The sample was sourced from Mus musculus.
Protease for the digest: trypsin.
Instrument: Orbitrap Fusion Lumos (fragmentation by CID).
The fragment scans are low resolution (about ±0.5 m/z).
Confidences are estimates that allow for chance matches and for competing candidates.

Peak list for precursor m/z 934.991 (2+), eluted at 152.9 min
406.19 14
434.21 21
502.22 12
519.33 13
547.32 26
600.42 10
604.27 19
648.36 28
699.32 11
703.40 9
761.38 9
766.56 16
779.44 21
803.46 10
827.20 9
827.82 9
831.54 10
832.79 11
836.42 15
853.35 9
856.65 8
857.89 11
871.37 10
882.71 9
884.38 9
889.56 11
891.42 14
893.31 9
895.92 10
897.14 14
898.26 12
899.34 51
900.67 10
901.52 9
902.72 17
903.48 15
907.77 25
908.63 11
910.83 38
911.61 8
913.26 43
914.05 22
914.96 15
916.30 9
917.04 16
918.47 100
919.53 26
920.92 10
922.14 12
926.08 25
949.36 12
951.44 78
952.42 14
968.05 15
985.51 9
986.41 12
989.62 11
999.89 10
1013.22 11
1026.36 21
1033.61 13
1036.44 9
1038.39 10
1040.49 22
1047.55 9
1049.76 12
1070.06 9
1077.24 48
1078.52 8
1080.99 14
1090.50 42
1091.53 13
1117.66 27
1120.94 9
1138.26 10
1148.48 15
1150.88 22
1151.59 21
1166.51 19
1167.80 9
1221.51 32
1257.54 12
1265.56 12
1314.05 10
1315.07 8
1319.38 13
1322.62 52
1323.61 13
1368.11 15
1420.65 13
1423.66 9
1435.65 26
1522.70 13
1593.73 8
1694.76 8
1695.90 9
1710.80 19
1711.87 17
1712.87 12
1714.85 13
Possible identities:
#1 (+229.16)-GFLTMGDSQVSAVATR	99%
Modifications: a TMT 6/10/11-plex tag on the N-terminus; Cleavages seen: 13 of 15; Measured neutral mass: 1867.967 Da
Marked peaks: 406.19 -> a2, 434.21 -> b2, 519.33 -> a3, 547.32 -> b3, 604.27 -> y6, 648.36 -> b4, 703.40 -> y7, 761.38 -> b5-H2O, 779.44 -> b5, 831.54 -> y8, 836.42 -> b6, 918.47 -> y9, 919.53 -> y9 M+1, 926.08 -> parent-H2O++, 951.44 -> b7, 952.42 -> b7 M+1, 1033.61 -> y10, 1038.39 -> b8, 1090.50 -> y11, 1091.53 -> y11 M+1, 1148.48 -> b9-H2O, 1166.51 -> b9, 1221.51 -> y12, 1265.56 -> b10, 1322.62 -> y13, 1323.61 -> y13 M+1, 1423.66 -> b12, 1435.65 -> y14, 1522.70 -> b13, 1593.73 -> b14, 1694.76 -> b15, 1695.90 -> b15 M+1